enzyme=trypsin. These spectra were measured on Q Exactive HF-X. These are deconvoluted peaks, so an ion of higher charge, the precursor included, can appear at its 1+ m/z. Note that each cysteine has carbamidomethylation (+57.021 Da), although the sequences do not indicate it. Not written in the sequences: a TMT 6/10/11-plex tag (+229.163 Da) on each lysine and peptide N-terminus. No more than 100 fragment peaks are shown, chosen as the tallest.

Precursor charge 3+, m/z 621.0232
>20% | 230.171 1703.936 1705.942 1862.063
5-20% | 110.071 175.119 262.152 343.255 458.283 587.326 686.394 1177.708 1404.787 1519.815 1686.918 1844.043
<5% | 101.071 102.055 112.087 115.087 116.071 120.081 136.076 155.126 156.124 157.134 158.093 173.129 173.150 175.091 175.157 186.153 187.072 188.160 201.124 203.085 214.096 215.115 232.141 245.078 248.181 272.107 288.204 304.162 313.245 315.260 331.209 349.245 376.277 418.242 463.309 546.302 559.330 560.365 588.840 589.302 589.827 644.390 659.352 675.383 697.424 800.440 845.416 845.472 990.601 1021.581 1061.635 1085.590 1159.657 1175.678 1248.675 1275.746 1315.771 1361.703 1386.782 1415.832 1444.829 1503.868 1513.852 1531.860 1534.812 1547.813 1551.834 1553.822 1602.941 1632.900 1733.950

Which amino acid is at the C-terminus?
Arginine, R.

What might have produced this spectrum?
* LDEVNASKQSVGR, 99%

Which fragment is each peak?
175.119 -> y1, 232.141 -> y2, 331.209 -> y3, 418.242 -> y4, 546.302 -> y5, 990.601 -> y7, 1061.635 -> y8, 1175.678 -> y9, 343.255 -> b1, 458.283 -> b2, 587.326 -> b3, 686.394 -> b4, 800.440 -> b5, 1315.771 -> b8, 158.093 -> y1-NH3, 215.115 -> y2-NH3, 315.260 -> a1, 559.330 -> a3, 101.071 -> Q immonium, 102.055 -> E immonium, 112.087 -> R-NH3 immonium, 230.171 -> intact tag

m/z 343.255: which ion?
The ion observed at m/z 343.255 is b1. It represents the first residue (L), charge 1+.